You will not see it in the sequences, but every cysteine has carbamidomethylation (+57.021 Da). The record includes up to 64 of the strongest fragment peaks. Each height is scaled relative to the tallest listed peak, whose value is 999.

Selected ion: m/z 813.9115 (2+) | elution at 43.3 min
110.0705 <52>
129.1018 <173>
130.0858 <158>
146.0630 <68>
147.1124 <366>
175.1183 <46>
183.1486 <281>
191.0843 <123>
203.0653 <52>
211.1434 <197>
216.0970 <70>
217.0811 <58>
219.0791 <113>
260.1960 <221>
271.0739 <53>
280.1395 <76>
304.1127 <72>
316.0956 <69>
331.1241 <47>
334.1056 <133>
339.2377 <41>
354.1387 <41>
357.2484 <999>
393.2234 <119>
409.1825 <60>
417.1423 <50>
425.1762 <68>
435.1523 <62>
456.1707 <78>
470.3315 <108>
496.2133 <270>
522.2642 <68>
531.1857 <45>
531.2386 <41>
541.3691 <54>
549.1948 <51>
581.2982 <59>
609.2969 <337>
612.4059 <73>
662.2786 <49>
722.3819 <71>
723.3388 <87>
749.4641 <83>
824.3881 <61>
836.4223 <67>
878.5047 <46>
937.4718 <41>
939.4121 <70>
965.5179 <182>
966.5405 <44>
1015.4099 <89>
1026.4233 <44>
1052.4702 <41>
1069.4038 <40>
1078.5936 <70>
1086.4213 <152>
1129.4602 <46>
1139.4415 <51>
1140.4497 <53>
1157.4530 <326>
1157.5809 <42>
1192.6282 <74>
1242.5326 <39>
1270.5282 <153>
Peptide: MSDTNLSEHAAIPLK
Certainty: almost certain
Modifications: none | Chemical formula: C69H115N19O24S | Calculated monoisotopic mass: 1625.8083 Da | Intensity explained: 62% | Source protein: Dedicator of cytokinesis protein 2 (DOCK2, Q92608) | Location: 1730-1744 | Precursor neutral mass: 1625.808 Da | Order taken from the database: M1-S2
Matched peaks:
Imm-H 110.0705
y1-H2O 129.1018
y1-NH3 130.0858
y1 147.1124
internal-IP-CO 183.1486
a2 191.0843
internal-SD 203.0653
internal-IP 211.1434
internal-TN 216.0970
internal-DT 217.0811
b2 219.0791
y2 260.1960
internal-HAA 280.1395
internal-SDT 304.1127
b3-H2O 316.0956
internal-DTN 331.1241
b3 334.1056
y3-H2O 339.2377
internal-SEH 354.1387
y3 357.2484
internal-HAAI 393.2234
internal-EHAA 409.1825
b4-H2O 417.1423
internal-SEHA 425.1762
b4 435.1523
y4 470.3315
b5-H2O 531.1857
y5 541.3691
b5 549.1948
y6 612.4059
b6 662.2786
y7 749.4641
y8 878.5047
b9 1015.4099
b11-NH3 1140.4497

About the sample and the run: Biological source: Homo sapiens. Precursors were fragmented using HCD.